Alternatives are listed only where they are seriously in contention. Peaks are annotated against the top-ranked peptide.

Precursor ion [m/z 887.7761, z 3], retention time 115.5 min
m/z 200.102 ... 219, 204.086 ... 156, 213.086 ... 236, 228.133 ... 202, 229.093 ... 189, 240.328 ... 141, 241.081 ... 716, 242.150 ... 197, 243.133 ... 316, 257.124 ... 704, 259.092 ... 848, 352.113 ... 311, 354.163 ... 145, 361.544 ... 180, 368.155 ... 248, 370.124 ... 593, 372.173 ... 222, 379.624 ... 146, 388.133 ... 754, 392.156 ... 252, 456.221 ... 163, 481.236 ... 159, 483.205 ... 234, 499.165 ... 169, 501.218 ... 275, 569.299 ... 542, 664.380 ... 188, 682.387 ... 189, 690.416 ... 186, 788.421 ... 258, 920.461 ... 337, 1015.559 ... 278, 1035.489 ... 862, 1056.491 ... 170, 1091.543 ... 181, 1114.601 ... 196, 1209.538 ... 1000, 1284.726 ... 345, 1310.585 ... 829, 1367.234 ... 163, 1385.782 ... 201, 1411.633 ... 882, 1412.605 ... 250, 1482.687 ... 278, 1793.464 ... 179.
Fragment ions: 200.10: b2, 456.22: b4, 569.30: b5, 664.38: b6-H2O, 682.39: b6, 690.42: y6, 788.42: y7-NH3, 920.46: y8, 1035.49: y9, 1209.54: y10, 1310.59: y11, 1411.63: y12, 1482.69: y13
Suggested sequence: AQQQLLQQQLATTC[Propionamide]DDDTTSLLR, fairly high, 90%
PTMs: propionamide on C14 | Molecular formula: C109H185N33O42S | Theoretical neutral mass: 2660.3076 Da | Precursor mass error: -0.4 ppm | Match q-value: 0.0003 | From protein: Afadin- and alpha-actinin-binding protein (Ssx2ip, Q8VC66) | Taxon: Mus musculus | Measured neutral mass: 2660.306 Da | Residues whose order the peaks leave open: A1-Q2, Q7-L10, T18-R23

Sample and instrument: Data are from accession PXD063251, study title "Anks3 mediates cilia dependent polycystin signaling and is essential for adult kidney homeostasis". Sample from Mus musculus. Recorded for this sample: strain: Pkd1 flox/flox; Pax8rtTA; TetOCre; material: primary kidney cell culture; extract: anti-Anks3 immunoprecipitate, 75 kDa gel band. Digestion enzyme: trypsin. The peptides were measured on Q Exactive Plus.